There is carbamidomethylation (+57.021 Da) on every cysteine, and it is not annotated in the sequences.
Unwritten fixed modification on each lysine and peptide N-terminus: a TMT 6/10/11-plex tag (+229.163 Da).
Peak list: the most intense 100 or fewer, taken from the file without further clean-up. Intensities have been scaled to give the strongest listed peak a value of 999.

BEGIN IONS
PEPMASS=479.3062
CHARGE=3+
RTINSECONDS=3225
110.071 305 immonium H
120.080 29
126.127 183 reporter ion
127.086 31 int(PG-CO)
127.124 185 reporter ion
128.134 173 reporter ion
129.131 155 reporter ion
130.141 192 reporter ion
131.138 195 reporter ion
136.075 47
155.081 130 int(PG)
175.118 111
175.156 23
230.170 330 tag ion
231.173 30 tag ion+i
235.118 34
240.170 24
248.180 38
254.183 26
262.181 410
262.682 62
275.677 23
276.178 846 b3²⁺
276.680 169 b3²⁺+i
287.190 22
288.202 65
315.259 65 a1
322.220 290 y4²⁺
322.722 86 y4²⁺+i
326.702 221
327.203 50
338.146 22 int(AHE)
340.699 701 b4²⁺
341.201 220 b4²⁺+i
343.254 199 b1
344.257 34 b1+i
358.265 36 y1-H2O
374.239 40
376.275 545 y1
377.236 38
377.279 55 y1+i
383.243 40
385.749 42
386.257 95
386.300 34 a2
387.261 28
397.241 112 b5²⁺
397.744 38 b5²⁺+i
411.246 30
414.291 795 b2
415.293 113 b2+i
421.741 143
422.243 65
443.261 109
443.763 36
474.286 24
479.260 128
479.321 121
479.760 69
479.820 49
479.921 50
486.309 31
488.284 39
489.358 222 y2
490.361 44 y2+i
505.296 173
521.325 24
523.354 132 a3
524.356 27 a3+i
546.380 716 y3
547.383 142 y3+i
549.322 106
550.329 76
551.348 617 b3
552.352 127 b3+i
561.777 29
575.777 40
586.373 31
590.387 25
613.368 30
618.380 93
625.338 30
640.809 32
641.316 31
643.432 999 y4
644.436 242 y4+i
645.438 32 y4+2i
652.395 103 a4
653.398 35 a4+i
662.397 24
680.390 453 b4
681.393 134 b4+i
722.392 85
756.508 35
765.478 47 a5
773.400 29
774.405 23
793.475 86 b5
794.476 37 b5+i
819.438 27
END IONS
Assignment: LAHELPGIK [99%]
Calculated mass: 1434.8964 Da
Intensity explained: 76%
Bonds covered: 8 of 8
Organism: Mus musculus
Precursor neutral mass: 1434.897 Da

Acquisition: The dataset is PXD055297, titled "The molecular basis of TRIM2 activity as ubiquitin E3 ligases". Species listed for the study: Homo sapiens and Mus musculus. The sample was digested using trypsin. Fragmentation was done with HCD.